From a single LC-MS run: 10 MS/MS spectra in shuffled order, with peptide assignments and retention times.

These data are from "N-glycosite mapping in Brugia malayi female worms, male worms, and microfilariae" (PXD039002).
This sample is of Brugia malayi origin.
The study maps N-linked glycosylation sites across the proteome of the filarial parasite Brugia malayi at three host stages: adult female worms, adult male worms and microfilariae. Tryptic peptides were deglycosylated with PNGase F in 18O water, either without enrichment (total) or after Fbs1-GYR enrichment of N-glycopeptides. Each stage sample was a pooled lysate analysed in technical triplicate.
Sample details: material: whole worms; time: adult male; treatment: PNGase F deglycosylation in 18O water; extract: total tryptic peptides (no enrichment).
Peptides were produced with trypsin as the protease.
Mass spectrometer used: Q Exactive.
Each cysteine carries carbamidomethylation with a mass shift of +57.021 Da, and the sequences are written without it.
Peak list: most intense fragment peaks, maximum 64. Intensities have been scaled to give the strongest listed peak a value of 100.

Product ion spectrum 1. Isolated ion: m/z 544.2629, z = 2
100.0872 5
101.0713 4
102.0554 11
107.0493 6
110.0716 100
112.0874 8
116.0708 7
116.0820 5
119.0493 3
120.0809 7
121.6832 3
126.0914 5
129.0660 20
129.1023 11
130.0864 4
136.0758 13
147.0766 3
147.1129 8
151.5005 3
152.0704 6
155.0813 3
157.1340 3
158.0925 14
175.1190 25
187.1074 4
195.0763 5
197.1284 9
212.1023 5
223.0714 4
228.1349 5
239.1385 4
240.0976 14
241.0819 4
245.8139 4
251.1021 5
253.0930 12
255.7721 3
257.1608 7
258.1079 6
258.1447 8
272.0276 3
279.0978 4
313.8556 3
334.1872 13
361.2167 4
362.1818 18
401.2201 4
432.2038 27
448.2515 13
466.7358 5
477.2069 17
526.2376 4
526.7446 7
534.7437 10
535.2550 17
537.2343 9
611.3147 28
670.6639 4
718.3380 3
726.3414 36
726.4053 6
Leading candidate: [Gln->pyro-Glu]-QLHDYSSVR [secure, 99%]
Peak identities:
ion	m/z
Q immonium	101.0713
H immonium	110.0716
R-NH3 immonium	112.0874
Y immonium	136.0758
y1-NH3	158.0925
y1	175.1190
internal SV	187.1074
a2	197.1284
internal YS	251.1021
internal HD	253.0930
y2-NH3	257.1608
internal DY	279.0978
a3	334.1872
y3	361.2167
b3	362.1818
y7++	432.2038
y4	448.2515
b4	477.2069
p-H2O++	535.2550
y5	611.3147
y6	726.3414
Recorded at 111.4 min

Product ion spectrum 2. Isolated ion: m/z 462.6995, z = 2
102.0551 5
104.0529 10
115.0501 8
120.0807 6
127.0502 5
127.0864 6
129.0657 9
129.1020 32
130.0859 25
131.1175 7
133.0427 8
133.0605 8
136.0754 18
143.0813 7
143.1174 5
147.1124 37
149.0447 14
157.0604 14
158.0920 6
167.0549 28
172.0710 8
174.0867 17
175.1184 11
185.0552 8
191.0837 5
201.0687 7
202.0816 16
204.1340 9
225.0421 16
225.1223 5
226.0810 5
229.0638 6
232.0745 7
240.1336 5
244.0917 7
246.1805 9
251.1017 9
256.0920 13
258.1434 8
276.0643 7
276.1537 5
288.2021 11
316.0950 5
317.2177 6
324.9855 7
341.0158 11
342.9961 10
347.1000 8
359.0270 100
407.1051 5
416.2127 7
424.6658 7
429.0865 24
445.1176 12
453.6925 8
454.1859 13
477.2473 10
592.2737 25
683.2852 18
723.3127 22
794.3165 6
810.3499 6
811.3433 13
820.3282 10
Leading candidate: NSMDCAVK [secure, 99%]
Peak identities:
ion	m/z
M immonium	104.0529
y1-H2O	129.1020
y1-NH3	130.0859
C(cam) immonium	133.0427
y1	147.1124
a2	174.0867
b2-NH3	185.0552
b2	202.0816
y2	246.1805
b3-NH3	316.0950
y3	317.2177
internal DCA	347.1000
internal MDC	407.1051
p-H2O++	453.6925
p-NH3++	454.1859
y4	477.2473
y5	592.2737
y6	723.3127
y7	810.3499
Recorded at 93.4 min

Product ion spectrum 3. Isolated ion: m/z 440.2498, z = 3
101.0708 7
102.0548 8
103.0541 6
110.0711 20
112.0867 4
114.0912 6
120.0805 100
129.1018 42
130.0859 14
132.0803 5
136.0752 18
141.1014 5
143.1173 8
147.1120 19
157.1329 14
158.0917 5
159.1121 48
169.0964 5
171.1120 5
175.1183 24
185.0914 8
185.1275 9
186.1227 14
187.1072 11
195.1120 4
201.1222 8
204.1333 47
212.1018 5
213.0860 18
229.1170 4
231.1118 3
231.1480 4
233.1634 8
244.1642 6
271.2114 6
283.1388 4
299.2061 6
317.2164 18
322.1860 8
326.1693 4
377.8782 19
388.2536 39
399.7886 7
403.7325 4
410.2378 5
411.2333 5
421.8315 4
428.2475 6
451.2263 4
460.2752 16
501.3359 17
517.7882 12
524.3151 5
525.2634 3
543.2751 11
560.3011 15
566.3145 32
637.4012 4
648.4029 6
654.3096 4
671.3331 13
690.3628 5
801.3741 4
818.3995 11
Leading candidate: KGIEDQFIAIGK [secure, 99%]
Peak identities:
ion	m/z
Q immonium	101.0708
E immonium	102.0548
F immonium	120.0805
y1-H2O	129.1018
y1-NH3	130.0859
b3-H2O++	141.1014
internal GI-CO	143.1173
y1	147.1120
internal IA-CO	157.1329
y3++	159.1121
b2-NH3	169.0964
internal GI	171.1120
internal IA	185.1275
b2	186.1227
y2-NH3	187.1072
y2	204.1333
a3	271.2114
b3	299.2061
y3	317.2164
y4	388.2536
b4-H2O	410.2378
b4	428.2475
y5	501.3359
b5-H2O	525.2634
b5	543.2751
y6	648.4029
b6-NH3	654.3096
b6	671.3331
b7-NH3	801.3741
b7	818.3995
Recorded at 146.3 min

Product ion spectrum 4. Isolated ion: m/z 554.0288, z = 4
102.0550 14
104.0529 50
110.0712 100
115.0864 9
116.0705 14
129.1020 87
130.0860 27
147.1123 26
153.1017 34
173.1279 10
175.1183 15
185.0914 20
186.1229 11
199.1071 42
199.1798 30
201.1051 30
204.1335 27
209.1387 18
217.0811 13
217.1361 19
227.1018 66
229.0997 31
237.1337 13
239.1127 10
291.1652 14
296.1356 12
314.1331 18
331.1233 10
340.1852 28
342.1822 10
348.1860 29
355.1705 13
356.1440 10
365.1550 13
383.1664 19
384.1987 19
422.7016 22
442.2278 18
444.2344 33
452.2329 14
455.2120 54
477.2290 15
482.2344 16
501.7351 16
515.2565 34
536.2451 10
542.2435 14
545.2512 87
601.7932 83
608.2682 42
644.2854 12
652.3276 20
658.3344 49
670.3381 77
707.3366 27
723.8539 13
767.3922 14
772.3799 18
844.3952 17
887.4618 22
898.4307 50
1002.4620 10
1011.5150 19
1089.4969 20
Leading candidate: KSPELDPMLLSGTHVMEGSGK [secure, 99%]
Peak identities:
ion	m/z
E immonium	102.0550
M immonium	104.0529
H immonium	110.0712
y1-H2O	129.1020
y1-NH3	130.0860
y1	147.1123
internal SP	185.0914
y2-H2O	186.1229
b2-NH3	199.1071
internal PM-CO	201.1051
y2	204.1335
internal HV-CO	209.1387
internal PE	227.1018
internal PM	229.0997
internal HV	237.1337
internal TH	239.1127
y3	291.1652
internal GTH	296.1356
internal SPE	314.1331
internal EGSG	331.1233
internal PEL	340.1852
internal PML	342.1822
y4	348.1860
internal SGTH	383.1664
b7++	384.1987
y8++	422.7016
b4	442.2278
internal PELD	455.2120
y5	477.2290
y10++	501.7351
y15+++	515.2565
y11-H2O++	536.2451
y11++	545.2512
y12++	601.7932
y6	608.2682
b6-H2O	652.3276
y13++	658.3344
b6	670.3381
y7	707.3366
y14++	723.8539
b7	767.3922
y15++	772.3799
y8	844.3952
b8	898.4307
y10	1002.4620
b9	1011.5150
y11	1089.4969
Recorded at 159.1 min

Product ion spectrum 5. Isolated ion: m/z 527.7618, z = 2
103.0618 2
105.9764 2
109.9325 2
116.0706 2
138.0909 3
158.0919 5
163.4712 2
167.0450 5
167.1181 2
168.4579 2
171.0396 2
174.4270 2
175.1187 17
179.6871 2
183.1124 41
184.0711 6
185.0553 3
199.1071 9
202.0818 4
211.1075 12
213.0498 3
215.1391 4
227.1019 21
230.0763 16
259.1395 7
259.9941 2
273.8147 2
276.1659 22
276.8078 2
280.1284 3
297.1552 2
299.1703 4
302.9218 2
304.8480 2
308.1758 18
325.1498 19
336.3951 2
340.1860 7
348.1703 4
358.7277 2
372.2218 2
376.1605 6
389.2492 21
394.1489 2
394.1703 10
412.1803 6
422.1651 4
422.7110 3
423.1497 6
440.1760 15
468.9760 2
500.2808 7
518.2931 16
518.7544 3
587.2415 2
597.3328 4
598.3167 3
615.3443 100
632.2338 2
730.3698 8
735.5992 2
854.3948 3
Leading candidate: [Gln->pyro-Glu]-QVNDPELTR [secure, 99%]
Peak identities:
ion	m/z
y1-NH3	158.0919
y1	175.1187
a2	183.1124
internal PE-CO	199.1071
internal ND-CO	202.0818
b2	211.1075
internal LT	215.1391
internal PE	227.1019
internal ND	230.0763
y2-NH3	259.1395
y2	276.1659
a3	297.1552
y5-H2O++	299.1703
y5++	308.1758
b3	325.1498
internal PEL	340.1860
y3-NH3	372.2218
y3	389.2492
a4	412.1803
b4-H2O	422.1651
y7++	422.7110
b4-NH3	423.1497
b4	440.1760
y4-H2O	500.2808
y4	518.2931
p-H2O++	518.7544
y5-H2O	597.3328
y5-NH3	598.3167
y5	615.3443
y6	730.3698
Recorded at 74.5 min

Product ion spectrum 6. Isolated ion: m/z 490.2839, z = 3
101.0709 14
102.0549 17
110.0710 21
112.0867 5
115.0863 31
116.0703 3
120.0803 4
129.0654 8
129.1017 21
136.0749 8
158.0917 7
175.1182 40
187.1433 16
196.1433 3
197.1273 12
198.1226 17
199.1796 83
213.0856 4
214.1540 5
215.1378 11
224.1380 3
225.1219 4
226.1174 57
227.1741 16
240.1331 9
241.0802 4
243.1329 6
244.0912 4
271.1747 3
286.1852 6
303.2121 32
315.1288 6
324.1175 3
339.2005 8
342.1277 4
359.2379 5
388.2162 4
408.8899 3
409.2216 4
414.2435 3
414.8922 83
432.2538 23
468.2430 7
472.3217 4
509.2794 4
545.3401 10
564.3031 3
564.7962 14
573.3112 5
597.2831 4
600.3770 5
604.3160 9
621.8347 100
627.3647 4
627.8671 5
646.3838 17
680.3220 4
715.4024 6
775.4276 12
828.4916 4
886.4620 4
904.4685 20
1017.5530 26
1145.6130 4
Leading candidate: LIPQLEETIEKR [secure, 99%]
Peak identities:
ion	m/z
Q immonium	101.0709
E immonium	102.0549
R-NH3 immonium	112.0867
y1-NH3	158.0917
y1	175.1182
internal TI-CO	187.1433
internal TI-H2O	197.1273
internal PQ-CO	198.1226
a2	199.1796
internal TI	215.1378
internal LE-H2O	225.1219
internal PQ	226.1174
b2	227.1741
internal LE	243.1329
y2-NH3	286.1852
y2	303.2121
internal IPQ	339.2005
y6++	388.2162
y3-H2O	414.2435
y10+++	414.8922
y3	432.2538
internal PQLE	468.2430
y8++	509.2794
y4	545.3401
y9-H2O++	564.3031
y9-NH3++	564.7962
y9++	573.3112
internal PQLEE	597.2831
y10++	621.8347
y5	646.3838
y6	775.4276
y7-H2O	886.4620
y7	904.4685
y8	1017.5530
y9	1145.6130
Recorded at 150.3 min

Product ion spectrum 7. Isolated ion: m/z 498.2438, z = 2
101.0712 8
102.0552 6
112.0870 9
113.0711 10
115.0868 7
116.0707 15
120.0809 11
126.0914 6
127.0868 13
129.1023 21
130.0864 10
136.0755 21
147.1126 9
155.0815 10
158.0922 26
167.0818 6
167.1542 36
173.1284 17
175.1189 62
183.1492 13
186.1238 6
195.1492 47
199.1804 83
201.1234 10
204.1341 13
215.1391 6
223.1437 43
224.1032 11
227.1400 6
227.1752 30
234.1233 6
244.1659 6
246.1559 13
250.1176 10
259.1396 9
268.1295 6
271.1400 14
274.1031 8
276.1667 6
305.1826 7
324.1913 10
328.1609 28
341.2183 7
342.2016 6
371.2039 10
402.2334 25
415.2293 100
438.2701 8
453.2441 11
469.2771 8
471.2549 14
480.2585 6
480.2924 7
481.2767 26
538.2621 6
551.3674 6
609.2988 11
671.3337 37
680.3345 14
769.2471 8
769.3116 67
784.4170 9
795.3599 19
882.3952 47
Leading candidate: ISDAAYEAR [secure, 99%]
Peak identities:
ion	m/z
E immonium	102.0552
R-NH3 immonium	112.0870
Y immonium	136.0755
y1-NH3	158.0922
a2	173.1284
y1	175.1189
b2	201.1234
y2	246.1559
internal SDA	274.1031
y4	538.2621
y5	609.2988
y6	680.3345
y7	795.3599
y8	882.3952
Recorded at 97.1 min

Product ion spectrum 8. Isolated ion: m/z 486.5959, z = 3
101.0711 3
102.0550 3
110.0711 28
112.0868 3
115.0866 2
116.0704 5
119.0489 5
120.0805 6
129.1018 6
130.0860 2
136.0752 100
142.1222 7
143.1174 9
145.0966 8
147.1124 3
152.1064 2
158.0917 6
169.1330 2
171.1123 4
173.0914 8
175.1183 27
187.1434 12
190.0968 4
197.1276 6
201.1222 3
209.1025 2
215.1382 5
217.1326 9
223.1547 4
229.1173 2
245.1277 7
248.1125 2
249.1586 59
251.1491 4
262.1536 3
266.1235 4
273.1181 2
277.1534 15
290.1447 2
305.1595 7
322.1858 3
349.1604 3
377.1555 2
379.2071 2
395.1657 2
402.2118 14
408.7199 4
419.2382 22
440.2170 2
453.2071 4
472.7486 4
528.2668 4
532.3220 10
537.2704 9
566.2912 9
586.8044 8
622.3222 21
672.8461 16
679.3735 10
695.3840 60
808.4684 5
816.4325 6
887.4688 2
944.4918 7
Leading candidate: ITAVEGAHLLYDR [secure, 99%]
Peak identities:
ion	m/z
E immonium	102.0550
H immonium	110.0711
R-NH3 immonium	112.0868
Y immonium	136.0752
internal AV-CO	143.1174
internal TA-CO	145.0966
y1-NH3	158.0917
internal AV	171.1123
internal TA	173.0914
y1	175.1183
a2	187.1434
b2-H2O	197.1276
internal VE-CO	201.1222
internal AH	209.1025
b2	215.1382
internal HL-CO	223.1547
internal VE	229.1173
internal HL	251.1491
internal GAH	266.1235
y2-NH3	273.1181
y2	290.1447
internal GAHL	379.2071
internal EGAH	395.1657
y6++	408.7199
y3	453.2071
y8++	472.7486
y9-H2O++	528.2668
y9++	537.2704
y4	566.2912
y10++	586.8044
y11++	622.3222
y12++	672.8461
y5	679.3735
y6	816.4325
y7	887.4688
y8	944.4918
Likely co-fragmented peptide: YIYIPFR, charge 2, m/z 486.27; its peaks: b2 277.1534, y2 322.1858, y3 419.2382, b3 440.2170, y4 532.3220, y5 695.3840, y6 808.4684
Recorded at 146.4 min

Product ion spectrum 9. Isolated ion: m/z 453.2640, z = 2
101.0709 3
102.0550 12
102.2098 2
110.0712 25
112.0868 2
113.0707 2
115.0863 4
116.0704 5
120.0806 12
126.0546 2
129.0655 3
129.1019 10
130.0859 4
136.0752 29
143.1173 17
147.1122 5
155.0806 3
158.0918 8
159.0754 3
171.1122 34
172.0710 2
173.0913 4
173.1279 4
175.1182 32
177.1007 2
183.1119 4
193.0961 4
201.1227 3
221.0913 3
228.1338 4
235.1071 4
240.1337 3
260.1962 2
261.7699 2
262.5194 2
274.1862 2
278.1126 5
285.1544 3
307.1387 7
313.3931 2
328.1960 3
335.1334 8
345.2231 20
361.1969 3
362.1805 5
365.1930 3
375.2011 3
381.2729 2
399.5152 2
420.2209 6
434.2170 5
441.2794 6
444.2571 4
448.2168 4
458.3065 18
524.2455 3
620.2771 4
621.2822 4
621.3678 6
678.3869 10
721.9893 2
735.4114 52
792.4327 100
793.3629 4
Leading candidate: LGGGYLGLR [secure, 99%]
Peak identities:
ion	m/z
R-NH3 immonium	112.0868
Y immonium	136.0752
a2	143.1173
y1-NH3	158.0918
b2	171.1122
internal GGG	172.0710
y1	175.1182
internal GY-CO	193.0961
internal GY	221.0913
b3	228.1338
internal GGY	278.1126
b4	285.1544
y3-NH3	328.1960
internal GGGY	335.1334
y3	345.2231
a5	420.2209
y4-NH3	441.2794
p-H2O++	444.2571
b5	448.2168
y4	458.3065
y5	621.3678
y6	678.3869
y7	735.4114
y8	792.4327
Recorded at 134.9 min

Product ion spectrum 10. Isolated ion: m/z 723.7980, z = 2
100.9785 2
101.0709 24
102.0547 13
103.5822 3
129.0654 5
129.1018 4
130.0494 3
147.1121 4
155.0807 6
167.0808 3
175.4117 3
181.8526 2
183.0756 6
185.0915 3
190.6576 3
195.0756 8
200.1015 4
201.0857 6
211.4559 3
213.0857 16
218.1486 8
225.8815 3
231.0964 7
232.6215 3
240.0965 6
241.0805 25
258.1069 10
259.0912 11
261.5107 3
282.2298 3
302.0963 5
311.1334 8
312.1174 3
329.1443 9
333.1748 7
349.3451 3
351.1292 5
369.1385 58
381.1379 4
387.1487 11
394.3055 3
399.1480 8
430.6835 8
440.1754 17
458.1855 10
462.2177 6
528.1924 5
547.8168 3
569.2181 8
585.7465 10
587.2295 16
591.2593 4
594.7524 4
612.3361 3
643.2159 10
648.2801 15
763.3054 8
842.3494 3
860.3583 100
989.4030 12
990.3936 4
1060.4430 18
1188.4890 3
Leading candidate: EEQAEPDGEEDAK [secure, 99%]
Peak identities:
ion	m/z
Q immonium	101.0709
a1	102.0547
y1-H2O	129.1018
y1	147.1121
internal AE-H2O	183.0756
internal PD-CO	185.0915
internal QA	200.1015
internal AE	201.0857
internal PD	213.0857
y2	218.1486
a2	231.0964
internal EQ-H2O	240.0965
b2-H2O	241.0805
internal EQ	258.1069
b2	259.0912
internal DGE	302.0963
internal EQA-H2O	311.1334
internal EQA	329.1443
y3	333.1748
b3-H2O	369.1385
b3	387.1487
internal EPDG	399.1480
y8++	430.6835
b4-H2O	440.1754
b4	458.1855
y4	462.2177
internal PDGEE	528.1924
b5-H2O	569.2181
y11-H2O++	585.7465
b5	587.2295
y5	591.2593
y11++	594.7524
internal PDGEED	643.2159
y6	648.2801
y7	763.3054
y8-H2O	842.3494
y8	860.3583
y9	989.4030
y10	1060.4430
y11	1188.4890
Recorded at 20.7 min